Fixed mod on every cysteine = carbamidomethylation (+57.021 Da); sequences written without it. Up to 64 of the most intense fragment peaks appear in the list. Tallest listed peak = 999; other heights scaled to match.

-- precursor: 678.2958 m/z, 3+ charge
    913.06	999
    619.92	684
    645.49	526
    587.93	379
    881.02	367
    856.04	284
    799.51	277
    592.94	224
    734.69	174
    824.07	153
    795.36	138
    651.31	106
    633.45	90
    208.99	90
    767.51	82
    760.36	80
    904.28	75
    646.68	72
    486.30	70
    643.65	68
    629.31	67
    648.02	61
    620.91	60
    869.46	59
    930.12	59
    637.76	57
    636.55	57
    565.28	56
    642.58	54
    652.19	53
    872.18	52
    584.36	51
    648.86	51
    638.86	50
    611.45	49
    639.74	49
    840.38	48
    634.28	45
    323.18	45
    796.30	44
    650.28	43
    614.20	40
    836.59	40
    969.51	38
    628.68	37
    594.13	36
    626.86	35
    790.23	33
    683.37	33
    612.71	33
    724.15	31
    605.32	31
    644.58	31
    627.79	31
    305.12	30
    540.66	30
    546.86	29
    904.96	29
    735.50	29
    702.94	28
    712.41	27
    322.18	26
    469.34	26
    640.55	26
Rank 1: AHNIEDDSRM(ox)NPEFADR - 99%
PTMs: oxidation on M10
Chemical formula: C82H125N27O32S
Mass error: -2.4 ppm
Cleavages seen: 5 of 16
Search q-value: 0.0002
Observed mass: 2031.866 Da
Order taken from the database: A1-H2, S8-R17
What each peak is:
  208.99 b2
  305.12 b3-H2O
  323.18 b3
  565.28 b5
  619.92 y10(2+)
  734.69 y12(2+)
  795.36 b7
  796.30 b7 M+1
  799.51 y13(2+)
  856.04 y14(2+)
  913.06 y15(2+)

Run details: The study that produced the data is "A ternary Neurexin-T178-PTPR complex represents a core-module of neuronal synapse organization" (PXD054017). Species listed for the study: Mus musculus and Rattus norvegicus. Conditions of this sample: material: brain membrane fraction; treatment: affinity purification with anti-NRX1A; method: Orbitrap Elite, CID top10. Proteolysis was carried out with trypsin. Fragmentation method: CID. Fragment m/z values are accurate only to about 0.5.